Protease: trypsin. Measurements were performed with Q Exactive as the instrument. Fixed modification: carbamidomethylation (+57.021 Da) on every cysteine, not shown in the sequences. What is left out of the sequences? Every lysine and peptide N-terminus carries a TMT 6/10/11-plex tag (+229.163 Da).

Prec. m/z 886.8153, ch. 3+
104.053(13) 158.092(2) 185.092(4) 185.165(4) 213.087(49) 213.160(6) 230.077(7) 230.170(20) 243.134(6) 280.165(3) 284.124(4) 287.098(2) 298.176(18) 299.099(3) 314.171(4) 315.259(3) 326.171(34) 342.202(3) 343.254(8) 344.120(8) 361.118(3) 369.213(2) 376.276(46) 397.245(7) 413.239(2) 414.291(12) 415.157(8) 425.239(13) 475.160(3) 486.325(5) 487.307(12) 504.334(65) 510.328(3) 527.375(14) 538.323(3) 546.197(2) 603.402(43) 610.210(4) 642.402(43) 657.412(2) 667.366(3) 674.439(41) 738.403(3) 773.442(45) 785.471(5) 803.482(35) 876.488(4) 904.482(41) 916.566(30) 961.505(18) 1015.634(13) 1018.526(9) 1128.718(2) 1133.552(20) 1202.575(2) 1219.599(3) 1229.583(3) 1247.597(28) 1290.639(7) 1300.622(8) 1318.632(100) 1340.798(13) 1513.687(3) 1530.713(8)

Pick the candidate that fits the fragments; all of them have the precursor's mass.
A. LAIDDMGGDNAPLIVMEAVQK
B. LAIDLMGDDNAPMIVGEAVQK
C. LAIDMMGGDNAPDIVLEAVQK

Option C, LAIDMMGGDNAPDIVLEAVQK. Matched ions (b and y): 9 for A, 9 for B and 21 for C.

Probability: 0.99
Labelled peaks: {"376.276": "y(1)", "504.334": "y(2)", "603.402": "y(3)", "674.439": "y(4)", "803.482": "y(5)", "916.566": "y(6)", "1015.634": "y(7)", "1128.718": "y(8)", "1340.798": "y(10)", "343.254": "b(1)", "414.291": "b(2)", "527.375": "b(3)", "642.402": "b(4)", "773.442": "b(5)", "904.482": "b(6)", "961.505": "b(7)", "1018.526": "b(8)", "1133.552": "b(9)", "1247.597": "b(10)", "1318.632": "b(11)", "1530.713": "b(13)", "486.325": "y(2)-H2O", "487.307": "y(2)-NH3", "657.412": "y(4)-NH3", "785.471": "y(5)-H2O", "1229.583": "b(10)-H2O", "1300.622": "b(11)-H2O", "1513.687": "b(13)-NH3", "315.259": "a(1)", "876.488": "a(6)", "1219.599": "a(10)", "1290.639": "a(11)", "185.092": "internal-PD-CO", "185.165": "internal-IV-CO", "213.087": "internal-PD", "213.160": "internal-IV", "230.077": "internal-DN", "243.134": "internal-LE", "284.124": "internal-APD", "287.098": "internal-GDN", "314.171": "internal-LEA", "326.171": "internal-PDI", "342.202": "internal-VLE", "344.120": "internal-GGDN", "361.118": "internal-MGGD", "413.239": "internal-VLEA", "425.239": "internal-PDIV", "538.323": "internal-PDIVL", "667.366": "internal-PDIVLE", "104.053": "M immonium", "230.170": "intact tag"}